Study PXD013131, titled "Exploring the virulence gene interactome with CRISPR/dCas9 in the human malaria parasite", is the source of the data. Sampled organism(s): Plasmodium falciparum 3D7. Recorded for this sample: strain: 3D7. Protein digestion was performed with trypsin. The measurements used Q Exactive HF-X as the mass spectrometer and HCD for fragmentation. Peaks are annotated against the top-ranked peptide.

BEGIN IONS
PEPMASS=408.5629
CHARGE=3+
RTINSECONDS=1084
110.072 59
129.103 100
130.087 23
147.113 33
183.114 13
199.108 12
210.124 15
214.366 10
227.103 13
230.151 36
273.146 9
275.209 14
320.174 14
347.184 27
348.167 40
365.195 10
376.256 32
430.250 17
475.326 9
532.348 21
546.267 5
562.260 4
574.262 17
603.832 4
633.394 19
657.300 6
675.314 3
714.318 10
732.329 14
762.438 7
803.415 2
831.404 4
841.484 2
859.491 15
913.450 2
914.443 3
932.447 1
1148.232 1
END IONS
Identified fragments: 147.113 (y1 +K), 275.209 (y2 +K), 376.256 (y3 +T), 475.326 (y4 +V), 532.348 (y5 +G), 633.394 (y6 +T), 762.438 (y7 +E), 859.491 (y8 +P), 430.250 (y8^2), 365.195 (b3 +QVH), 129.103 (y1-18), 130.087 (y1-17), 841.484 (y8-18), 210.124 (b2-18), 347.184 (b3-18), 348.167 (b3-17), 574.262 (b5-17), 675.314 (b6-17), 732.329 (b7-17), 831.404 (b8-17), 932.447 (b9-17), 199.108 (PE-28 internal), 227.103 (PE internal), 230.151 (TK internal), 110.072 (imm. H)
Likeliest peptide: QVHPETGVTKK
ID confidence: very strong, 99%
Mods: none | Precursor error: -0.1 ppm | Bond coverage: 8 of 10 | Protein's organism: Plasmodium falciparum | Observed mass: 1222.667 Da | Order taken from the database: Q1-H3